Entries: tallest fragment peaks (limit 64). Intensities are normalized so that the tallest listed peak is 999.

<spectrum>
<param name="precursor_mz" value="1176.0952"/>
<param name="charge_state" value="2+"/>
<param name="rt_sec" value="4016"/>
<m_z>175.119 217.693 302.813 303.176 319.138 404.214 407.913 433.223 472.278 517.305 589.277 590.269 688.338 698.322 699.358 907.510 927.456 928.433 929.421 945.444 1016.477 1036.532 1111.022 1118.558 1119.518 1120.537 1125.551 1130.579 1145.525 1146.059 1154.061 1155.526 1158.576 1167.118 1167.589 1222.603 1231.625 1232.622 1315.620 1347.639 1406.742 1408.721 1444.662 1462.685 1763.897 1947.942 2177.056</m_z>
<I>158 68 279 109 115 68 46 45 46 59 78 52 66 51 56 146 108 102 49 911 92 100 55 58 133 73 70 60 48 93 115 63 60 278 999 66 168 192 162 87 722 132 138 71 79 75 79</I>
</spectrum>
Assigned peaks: 175.119: y1 +R | 907.510: y7 | 1036.532: y8 +E | 1222.603: y10 +GE | 1406.742: y12 +AL | 589.277: b5 | 688.338: b6 +V | 945.444: b9 +AAD | 1016.477: b10 +A | 1315.620: b13 +LGE | 1444.662: b14 +E | 2177.056: b20 | 928.433: b9-NH3 | 1167.589: precursor-NH3++
Top candidate: RMATEVAADALGEEWKGYVVR (prob. 90%)
Elemental formula: C103H163N29O32S; Explained intensity: 56%; Cleavages seen: 8 of 20; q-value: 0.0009; Order not shown by the fragments: R1-E5, A7-D9, G12-E13, W15-V20

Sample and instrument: Sample source (organism): Mus musculus. Sample conditions: strain: NRAS-mutated mouse melanoma cells; material: cultured melanoma cells; medium: HAM F-12 with 10% fetal bovine serum; extract: anti-ARAF immunoprecipitation, on-bead tryptic digest. The proteins were cleaved with trypsin. Instrument: Q Exactive HF-X (fragmentation by HCD).